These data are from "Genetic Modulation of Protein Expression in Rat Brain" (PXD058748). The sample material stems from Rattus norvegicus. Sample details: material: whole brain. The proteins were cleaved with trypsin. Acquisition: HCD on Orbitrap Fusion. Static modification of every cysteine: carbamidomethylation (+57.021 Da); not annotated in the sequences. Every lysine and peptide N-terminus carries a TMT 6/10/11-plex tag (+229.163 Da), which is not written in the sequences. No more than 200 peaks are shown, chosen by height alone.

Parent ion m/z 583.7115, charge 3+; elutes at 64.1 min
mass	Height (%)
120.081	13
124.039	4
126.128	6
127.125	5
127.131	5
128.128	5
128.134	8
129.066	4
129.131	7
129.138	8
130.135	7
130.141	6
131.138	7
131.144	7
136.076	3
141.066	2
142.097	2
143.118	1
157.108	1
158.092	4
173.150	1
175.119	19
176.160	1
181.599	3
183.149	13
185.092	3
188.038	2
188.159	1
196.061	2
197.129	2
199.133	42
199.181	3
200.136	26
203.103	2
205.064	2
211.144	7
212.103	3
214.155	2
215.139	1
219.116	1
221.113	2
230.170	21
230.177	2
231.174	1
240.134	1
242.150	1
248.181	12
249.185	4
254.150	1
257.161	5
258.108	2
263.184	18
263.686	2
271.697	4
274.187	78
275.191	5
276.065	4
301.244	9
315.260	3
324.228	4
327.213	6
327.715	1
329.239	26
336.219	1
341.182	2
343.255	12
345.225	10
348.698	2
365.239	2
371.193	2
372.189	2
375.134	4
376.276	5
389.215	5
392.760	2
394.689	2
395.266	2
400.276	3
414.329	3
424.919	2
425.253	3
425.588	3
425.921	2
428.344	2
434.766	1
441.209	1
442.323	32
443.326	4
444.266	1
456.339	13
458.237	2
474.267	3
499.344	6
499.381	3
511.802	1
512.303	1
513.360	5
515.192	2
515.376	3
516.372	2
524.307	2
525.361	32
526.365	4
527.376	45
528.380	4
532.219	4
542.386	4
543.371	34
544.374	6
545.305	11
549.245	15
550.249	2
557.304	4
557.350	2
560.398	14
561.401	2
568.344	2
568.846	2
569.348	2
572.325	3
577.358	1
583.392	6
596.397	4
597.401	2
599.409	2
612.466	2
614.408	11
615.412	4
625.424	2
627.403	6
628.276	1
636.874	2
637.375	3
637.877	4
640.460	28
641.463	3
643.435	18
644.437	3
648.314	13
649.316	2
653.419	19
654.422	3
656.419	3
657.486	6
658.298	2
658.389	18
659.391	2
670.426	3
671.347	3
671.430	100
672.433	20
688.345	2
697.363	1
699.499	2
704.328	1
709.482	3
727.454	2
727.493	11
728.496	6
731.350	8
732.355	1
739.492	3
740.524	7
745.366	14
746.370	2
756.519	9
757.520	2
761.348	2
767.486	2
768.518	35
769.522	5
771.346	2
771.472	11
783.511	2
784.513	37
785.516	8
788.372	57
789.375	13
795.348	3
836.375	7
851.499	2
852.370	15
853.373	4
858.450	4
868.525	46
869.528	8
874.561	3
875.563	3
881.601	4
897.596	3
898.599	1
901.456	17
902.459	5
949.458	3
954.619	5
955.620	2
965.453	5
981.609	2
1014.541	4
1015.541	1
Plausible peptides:
1) LIALQIPLLAEGIR	99%
PTMs: only the fixed ones; Precursor mass error: -0.0 ppm; Share of listed intensity explained: 28%; Backbone bonds with an ion: 12 of 13; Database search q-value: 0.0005; Protein: Dedicator of cytokinesis 5 (Dock5, A0A8I5ZK89); Location: 1592-1605
Fragment annotation: 126.128 reporter | 127.125 reporter | 127.131 reporter | 128.128 reporter | 128.134 reporter | 129.131 reporter | 129.138 reporter | 130.135 reporter | 130.141 reporter | 131.138 reporter | 131.144 reporter | 157.108 y1-H2O | 158.092 y1-NH3 | 175.119 y1 | 230.170 intact tag | 231.174 intact tag isotope | 258.108 int(AEG) | 315.260 a1 | 324.228 int(IPL) | 327.213 y3-H2O | 343.255 b1 | 345.225 y3 | 371.193 int(LAEG) | 395.266 int(PLLA) | 428.344 a2 | 434.766 y8++ | 456.339 b2 | 474.267 y4 | 499.381 a3 | 524.307 int(PLLAE) | 527.376 b3 | 528.380 b3 isotope | 545.305 y5 | 612.466 a4 | 640.460 b4 | 641.463 b4 isotope | 658.389 y6 | 659.391 y6 isotope | 740.524 a5 | 768.518 b5 | 769.522 b5 isotope | 771.472 y7 | 851.499 y8-NH3 | 868.525 y8 | 869.528 y8 isotope | 881.601 b6 | 981.609 y9